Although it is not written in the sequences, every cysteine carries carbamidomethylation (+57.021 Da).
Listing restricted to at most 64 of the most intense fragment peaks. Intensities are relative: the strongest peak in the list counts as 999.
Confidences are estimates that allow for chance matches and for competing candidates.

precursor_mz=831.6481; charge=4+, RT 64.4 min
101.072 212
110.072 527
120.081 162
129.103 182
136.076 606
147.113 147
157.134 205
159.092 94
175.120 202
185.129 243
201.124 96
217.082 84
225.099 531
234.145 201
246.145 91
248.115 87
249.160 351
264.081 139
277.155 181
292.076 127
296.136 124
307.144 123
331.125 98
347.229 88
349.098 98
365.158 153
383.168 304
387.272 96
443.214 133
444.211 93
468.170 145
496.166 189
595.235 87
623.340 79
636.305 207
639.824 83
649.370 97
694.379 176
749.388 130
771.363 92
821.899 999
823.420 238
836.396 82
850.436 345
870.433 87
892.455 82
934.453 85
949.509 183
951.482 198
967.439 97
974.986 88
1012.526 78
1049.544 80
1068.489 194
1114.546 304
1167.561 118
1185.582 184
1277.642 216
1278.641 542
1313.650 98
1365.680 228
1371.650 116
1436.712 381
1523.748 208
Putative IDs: {"YLSEVASGDNKQTTVSNSQQAYQEAFEISK at M+1": "85%", "other": "15%"}
Mods: none
Chemical formula: C142H220N38O54
Share of listed intensity explained: 30%
Cleavages seen: 11 of 29
From protein: 14-3-3 protein beta/alpha (YWHAB, P31946)
Neutral mass: 3322.563 Da (M+1 peak)
Order not shown by the fragments: Y1-L2, S3-Q19, F26-E27
Peaks accounted for: 101.07 imm. Q; 120.08 imm. F; 129.10 y1-H2O; 136.08 imm. Y; 147.11 y1; 234.15 y2; 249.16 a2; 277.16 b2; 331.13 internal ASGD; 347.23 y3; 623.34 y5; 694.38 y6; 823.42 y7; 934.45 y8-NH3; 951.48 y8; 1114.55 y9; 1167.56 y10-H2O; 1185.58 y10; 1313.65 y11

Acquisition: The origin of the sample is Homo sapiens. The sample: material: bladder tissue; method: LC-MS/MS, Q Exactive HF. Digestion: trypsin. Acquired with HCD fragmentation.